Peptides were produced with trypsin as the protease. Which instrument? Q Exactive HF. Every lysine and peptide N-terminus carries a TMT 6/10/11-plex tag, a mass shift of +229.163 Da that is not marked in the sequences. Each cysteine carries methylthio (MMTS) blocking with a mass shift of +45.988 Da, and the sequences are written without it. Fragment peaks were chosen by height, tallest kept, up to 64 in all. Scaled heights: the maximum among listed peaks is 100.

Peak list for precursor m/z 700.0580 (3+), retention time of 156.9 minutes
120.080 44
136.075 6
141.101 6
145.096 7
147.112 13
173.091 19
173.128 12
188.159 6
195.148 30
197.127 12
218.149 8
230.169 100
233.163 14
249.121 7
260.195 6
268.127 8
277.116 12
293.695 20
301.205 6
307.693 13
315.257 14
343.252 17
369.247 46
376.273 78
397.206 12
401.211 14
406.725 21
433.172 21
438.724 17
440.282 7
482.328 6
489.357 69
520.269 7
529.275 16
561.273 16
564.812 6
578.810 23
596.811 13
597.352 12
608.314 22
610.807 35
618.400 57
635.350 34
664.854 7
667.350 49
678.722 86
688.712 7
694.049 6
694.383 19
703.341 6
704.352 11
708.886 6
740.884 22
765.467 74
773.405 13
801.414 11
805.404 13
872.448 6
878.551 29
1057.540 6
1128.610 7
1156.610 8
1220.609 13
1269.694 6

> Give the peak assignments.
- y1 +K, 376.273
- y2 +I, 489.357
- y3 +E, 618.400
- y4 +F, 765.467
- y5 +L, 878.551
- b1 +I, 343.252
- b3(2+) +RD, 307.693
- b5(2+) +M[+15.9949]D, 438.724
- b8(2+) +SGT, 561.273
- b9 +V, 1220.609
- b9(2+), 610.807
- b10(2+) +L, 667.350
- b11(2+) +F, 740.884
- b12(2+) +E, 805.404
- b2-NH3, 482.328
- b3-NH3, 597.352
- b8-CH4SO, 1057.540
- b9-CH4SO, 1156.610
- b10-CH4SO, 1269.694
- a1, 315.257
- precursor-CH4SO(3+), 678.722
- precursor-H2O(3+), 694.049
- precursor-NH3(3+), 694.383
- internal FE-CO, 249.121
- internal FE, 277.116
- imm(F), 120.080
- tag ion, 230.169

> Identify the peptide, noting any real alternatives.
IRDM[+15.9949]DSGTVLFEIK, confident, 99%

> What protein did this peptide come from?
Protein unc-119 homolog A (Unc119, Q9Z2R6, Mus musculus), residues 93 to 106 (shared; other genes: 1).

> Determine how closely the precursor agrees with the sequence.
Theoretical m/z = 700.0588, thus error = -1.1 ppm.

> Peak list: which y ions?
y1, y2, y3, y4 and y5.